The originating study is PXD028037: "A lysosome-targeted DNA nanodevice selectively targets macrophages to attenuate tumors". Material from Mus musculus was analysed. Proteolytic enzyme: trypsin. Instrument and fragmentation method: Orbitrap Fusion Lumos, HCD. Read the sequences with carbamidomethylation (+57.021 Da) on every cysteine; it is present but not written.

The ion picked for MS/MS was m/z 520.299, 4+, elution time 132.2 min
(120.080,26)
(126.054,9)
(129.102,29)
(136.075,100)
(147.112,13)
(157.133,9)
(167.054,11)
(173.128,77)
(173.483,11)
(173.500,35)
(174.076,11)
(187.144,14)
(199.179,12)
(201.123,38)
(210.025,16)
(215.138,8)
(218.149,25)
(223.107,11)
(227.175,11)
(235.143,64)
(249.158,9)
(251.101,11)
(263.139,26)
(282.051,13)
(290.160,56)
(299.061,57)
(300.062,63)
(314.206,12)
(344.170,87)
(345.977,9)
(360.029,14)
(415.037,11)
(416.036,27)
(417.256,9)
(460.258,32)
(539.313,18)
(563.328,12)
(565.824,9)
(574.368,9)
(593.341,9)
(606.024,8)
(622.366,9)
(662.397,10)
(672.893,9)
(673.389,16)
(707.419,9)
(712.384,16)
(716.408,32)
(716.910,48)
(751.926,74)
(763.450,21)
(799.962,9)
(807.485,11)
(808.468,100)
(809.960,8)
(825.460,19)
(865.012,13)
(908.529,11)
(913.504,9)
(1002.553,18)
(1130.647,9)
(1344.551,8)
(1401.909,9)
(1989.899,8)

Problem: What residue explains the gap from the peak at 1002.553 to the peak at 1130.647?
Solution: Between the peaks lies a gap of 128.094, matching lysine (K), for which the residue mass is 128.095.

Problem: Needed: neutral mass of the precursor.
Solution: 2077.167 Da, obtained as 4 × (m/z − 1.00728).

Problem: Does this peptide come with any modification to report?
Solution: No, none.

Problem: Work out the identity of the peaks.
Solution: {"y1-H2O": 129.102, "imm. Y": 136.075, "y1": 147.112, "y2-NH3": 201.123, "y2": 218.149, "a2": 235.143, "b2": 263.139, "internal SIL": 314.206, "y15+++": 539.313, "y10++": 565.824, "y17+++": 606.024, "y11++": 622.366, "y12++": 672.893, "y13++": 716.408, "y13++ 13C": 716.910, "y14++": 751.926, "y15-NH3++": 799.962, "y15++": 808.468, "b15++": 809.960, "y16++": 865.012, "y17++": 908.529, "y9": 1002.553, "y10": 1130.647}

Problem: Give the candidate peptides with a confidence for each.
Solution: VYSILASTLKDEGKLLEAK
Confidence: very high, 99%

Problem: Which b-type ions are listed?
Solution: b2 and b15.

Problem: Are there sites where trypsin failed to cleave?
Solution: 2 altogether: after K10 and K14.

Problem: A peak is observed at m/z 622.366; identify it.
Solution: Peak at m/z 622.366, assigned y11++: the last 11 residues (LKDEGKLLEAK), charge 2+.